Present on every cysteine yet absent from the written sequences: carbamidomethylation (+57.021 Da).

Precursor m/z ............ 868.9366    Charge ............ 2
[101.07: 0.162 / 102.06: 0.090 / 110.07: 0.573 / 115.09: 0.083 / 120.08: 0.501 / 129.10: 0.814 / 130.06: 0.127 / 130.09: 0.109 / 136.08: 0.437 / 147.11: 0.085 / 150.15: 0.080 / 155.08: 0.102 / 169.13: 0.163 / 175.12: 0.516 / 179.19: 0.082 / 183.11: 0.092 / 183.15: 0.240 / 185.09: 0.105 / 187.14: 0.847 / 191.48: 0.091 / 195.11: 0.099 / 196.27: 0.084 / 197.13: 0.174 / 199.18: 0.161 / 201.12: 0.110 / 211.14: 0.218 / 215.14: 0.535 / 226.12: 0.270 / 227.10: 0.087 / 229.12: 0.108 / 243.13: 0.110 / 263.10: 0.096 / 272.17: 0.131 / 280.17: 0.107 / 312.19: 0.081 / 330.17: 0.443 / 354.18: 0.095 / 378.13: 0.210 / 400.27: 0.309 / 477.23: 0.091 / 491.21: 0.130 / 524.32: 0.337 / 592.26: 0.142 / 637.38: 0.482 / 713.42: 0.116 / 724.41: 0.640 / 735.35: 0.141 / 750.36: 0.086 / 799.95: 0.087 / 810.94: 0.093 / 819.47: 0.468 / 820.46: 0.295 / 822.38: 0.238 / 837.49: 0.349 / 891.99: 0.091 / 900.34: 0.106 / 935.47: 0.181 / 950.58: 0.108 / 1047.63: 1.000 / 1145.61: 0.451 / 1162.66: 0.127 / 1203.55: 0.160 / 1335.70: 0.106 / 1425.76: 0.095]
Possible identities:
#1 TLDFDPLLSPAS[+79.9663]PKR (0.99)
Elemental formula: C75H122N19O26P; Monoisotopic mass: 1735.8546 Da; Precursor mass error: +2.3 ppm; Matched intensity: 59%; Species: Homo sapiens; Observed mass: 1735.859 Da; Stretches of unproven order: T1-L2, F4-D5, P6-L7, P10-S12, P13-K14
Fragment annotation:
- immonium F, 120.08
- y1, 175.12
- internal LS-H2O, 183.11
- internal PL-CO, 183.15
- internal SP, 185.09
- a2, 187.14
- b2-H2O, 197.13
- internal LS, 201.12
- internal PL, 211.14
- b2, 215.14
- internal LD, 229.12
- internal DF, 263.10
- b3, 330.17
- internal DFD, 378.13
- y3, 400.27
- internal LDFD, 491.21
- y10-H3PO4²⁺, 524.32
- b5, 592.26
- y6-H3PO4, 637.38
- y7-H3PO4, 724.41
- y6, 735.35
- y7, 822.38
- y8-H3PO4, 837.49
- y8, 935.47
- y9-H3PO4, 950.58
- y10-H3PO4, 1047.63
- y10, 1145.61
- y11-H3PO4, 1162.66

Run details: The specimen is from Homo sapiens. Conditions of this sample: material: cultured cells (cell line). Data were collected on Q Exactive HF.